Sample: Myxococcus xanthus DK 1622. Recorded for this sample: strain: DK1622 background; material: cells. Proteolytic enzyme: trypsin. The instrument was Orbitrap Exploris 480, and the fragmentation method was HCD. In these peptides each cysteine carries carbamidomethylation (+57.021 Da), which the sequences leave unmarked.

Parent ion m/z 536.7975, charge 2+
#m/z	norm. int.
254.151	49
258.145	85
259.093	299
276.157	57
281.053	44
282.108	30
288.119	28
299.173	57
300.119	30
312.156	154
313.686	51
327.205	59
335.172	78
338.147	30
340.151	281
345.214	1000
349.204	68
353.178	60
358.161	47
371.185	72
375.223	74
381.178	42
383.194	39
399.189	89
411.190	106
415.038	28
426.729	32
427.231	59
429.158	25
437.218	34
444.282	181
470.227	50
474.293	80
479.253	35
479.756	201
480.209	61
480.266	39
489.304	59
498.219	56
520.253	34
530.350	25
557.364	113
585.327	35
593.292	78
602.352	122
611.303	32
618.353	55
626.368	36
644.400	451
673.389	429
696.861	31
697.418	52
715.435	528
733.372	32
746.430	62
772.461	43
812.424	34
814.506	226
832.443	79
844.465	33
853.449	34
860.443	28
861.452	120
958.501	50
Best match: EEVASLVPTK 0.99
Modified residues: none
Formula: C47H81N11O17
Explained intensity: 52%
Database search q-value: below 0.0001
Protein: Cell division protein FtsZ (ftsZ, Q1D0T7)
Location: 347-356
Taxon: Myxococcus xanthus
Residues whose order the peaks leave open: P8-K10
Explained peaks:
- y3, 345.21
- y7, 715.44
- y6, 644.40
- b2, 259.09
- b3-H2O, 340.15
- y8, 814.51
- y4, 444.28
- y5, 557.36
- b4-H2O, 411.19
- internal VAS, 258.15
- y3-H2O, 327.21
- b5-H2O, 498.22
- b3, 358.16
- b6-H2O, 611.30